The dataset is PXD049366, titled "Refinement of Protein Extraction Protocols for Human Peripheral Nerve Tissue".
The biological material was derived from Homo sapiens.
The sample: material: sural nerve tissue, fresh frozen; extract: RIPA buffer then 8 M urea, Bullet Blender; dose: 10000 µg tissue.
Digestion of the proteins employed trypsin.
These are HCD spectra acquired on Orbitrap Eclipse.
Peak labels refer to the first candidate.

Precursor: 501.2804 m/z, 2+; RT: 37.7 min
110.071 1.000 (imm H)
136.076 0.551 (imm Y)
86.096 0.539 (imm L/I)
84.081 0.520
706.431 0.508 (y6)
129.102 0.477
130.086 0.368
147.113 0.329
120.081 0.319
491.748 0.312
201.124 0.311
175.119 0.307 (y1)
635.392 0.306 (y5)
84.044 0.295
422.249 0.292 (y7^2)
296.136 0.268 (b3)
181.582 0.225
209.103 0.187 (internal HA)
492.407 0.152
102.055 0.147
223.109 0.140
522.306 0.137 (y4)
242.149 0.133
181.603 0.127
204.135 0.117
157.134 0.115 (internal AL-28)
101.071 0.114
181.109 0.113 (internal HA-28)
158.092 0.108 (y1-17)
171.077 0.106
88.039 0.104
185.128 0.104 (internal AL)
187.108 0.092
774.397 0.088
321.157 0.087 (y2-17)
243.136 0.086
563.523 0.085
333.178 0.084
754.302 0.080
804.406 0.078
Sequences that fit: {"TGHALALYR": 0.99}
Calculated monoisotopic mass: 1000.5454 Da; Bond coverage: 5 of 8; Measured neutral mass: 1000.546 Da; Order taken from the database: T1-G2, A6-Y8